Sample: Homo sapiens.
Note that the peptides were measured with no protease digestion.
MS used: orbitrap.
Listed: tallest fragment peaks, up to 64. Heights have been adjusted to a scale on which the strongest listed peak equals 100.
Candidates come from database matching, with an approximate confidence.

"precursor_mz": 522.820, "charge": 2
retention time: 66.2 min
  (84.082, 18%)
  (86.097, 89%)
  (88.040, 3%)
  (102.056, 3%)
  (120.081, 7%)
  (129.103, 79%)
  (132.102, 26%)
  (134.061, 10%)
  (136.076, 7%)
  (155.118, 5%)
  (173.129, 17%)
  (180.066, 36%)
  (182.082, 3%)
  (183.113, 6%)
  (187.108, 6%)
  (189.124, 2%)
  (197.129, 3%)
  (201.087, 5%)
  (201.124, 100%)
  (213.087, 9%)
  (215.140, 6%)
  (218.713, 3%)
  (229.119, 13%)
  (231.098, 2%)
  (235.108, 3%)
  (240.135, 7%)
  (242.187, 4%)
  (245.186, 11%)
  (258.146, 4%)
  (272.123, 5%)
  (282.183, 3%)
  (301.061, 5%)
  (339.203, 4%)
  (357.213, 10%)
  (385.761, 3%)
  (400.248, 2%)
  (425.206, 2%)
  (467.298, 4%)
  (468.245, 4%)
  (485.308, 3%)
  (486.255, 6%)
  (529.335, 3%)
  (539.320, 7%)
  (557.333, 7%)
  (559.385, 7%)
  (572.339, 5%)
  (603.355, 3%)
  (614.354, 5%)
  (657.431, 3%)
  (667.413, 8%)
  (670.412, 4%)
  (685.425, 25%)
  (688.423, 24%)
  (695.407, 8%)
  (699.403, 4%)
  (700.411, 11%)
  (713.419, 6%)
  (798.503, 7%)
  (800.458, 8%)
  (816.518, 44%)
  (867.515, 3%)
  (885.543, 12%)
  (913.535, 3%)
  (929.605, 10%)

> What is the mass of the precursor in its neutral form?
1043.625 Da [(m/z − 1.00728) × 2].

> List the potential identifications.
DLKEKVSLL
Conf.: firm, 99%
Alternative assignments: none in contention

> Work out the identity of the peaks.
imm(K-NH3) (84.082), imm(L/I) (86.097), a1 (88.040), imm(E) (102.056), y1 (132.102), int. VS (187.108), a2 (201.124), b2 (229.119), int. KE-H2O (240.135), int. LK (242.187), y2 (245.186), int. KE (258.146), b3-H2O (339.203), b3 (357.213), y7-NH3²⁺ (400.248), b4-H2O (468.245), int. KEKV (485.308), b4 (486.255), y5 (559.385), b5 (614.354), y6-H2O (670.412), a6 (685.425), y6 (688.423), b6-H2O (695.407), b6 (713.419), y7-H2O (798.503), b7 (800.458), y7 (816.518), a8 (885.543), b8 (913.535), y8 (929.605)

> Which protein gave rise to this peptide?
ELKS/Rab6-interacting/CAST family member 1 (ERC1, Q8IUD2), residues 656 to 664.

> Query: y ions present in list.
y1, y2, y5, y6, y7 and y8.

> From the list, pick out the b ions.
b2, b3, b4, b5, b6, b7 and b8.

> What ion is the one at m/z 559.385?
m/z 559.385 represents y5, namely the last 5 residues (KVSLL), charge 1+.